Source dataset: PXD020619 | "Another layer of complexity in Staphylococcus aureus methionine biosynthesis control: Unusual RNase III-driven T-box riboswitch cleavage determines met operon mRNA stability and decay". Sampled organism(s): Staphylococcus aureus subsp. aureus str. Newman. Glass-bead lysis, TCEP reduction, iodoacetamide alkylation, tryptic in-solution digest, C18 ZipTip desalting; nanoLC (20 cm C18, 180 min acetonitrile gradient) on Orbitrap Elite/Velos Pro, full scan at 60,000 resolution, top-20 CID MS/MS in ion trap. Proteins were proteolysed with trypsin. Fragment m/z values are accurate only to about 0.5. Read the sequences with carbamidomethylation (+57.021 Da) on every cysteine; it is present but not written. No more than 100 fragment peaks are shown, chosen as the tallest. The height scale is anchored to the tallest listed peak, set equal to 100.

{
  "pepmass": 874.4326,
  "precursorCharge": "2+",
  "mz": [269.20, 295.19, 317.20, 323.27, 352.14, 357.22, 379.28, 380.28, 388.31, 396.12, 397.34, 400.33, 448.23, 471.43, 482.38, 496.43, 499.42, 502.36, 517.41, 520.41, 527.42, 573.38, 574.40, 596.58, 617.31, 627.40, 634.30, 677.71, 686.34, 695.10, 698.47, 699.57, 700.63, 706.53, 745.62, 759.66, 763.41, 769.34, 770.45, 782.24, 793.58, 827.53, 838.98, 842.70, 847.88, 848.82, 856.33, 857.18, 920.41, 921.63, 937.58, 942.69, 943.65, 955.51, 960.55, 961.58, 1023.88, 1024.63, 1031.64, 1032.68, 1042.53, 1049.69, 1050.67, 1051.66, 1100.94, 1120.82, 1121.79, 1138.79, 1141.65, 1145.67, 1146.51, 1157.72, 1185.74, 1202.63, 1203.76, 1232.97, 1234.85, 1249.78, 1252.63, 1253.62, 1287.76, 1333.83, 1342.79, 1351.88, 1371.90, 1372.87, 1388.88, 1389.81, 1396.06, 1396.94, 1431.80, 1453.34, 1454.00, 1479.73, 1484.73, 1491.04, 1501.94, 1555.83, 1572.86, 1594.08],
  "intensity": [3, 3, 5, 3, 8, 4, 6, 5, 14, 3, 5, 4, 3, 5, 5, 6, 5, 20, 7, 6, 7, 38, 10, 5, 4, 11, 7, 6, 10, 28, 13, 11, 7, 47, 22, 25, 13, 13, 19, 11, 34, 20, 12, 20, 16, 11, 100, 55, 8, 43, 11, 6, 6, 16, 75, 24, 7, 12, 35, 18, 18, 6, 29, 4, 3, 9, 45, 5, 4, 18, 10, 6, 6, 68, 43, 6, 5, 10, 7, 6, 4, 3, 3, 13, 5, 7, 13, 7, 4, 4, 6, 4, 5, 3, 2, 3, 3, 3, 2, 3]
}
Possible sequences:
* M(+15.99)FGFQAEGASPIVQNK(+8.01), 99%
Theoretical neutral mass: 1746.8491 Da; Cleavages seen: 11 of 15; Order not fixed by the main ion series: M1-F2, G8-A9, P11-I12, N15-K16
Interpreted peaks:
  269.20 y2
  295.19 b2
  352.14 b3
  379.28 y3-18
  397.34 y3
  496.43 y4
  499.42 b4
  627.40 b5
  698.47 b6
  706.53 y6
  793.58 y7
  827.53 b7
  921.63 y9
  937.58 b9-18
  955.51 b9
  1042.53 b10
  1050.67 y10
  1051.66 y10 M+1
  1121.79 y11
  1249.78 y12
  1252.63 b12
  1253.62 b12 M+1
  1333.83 b13-18
  1351.88 b13
  1396.94 y13
  1479.73 b14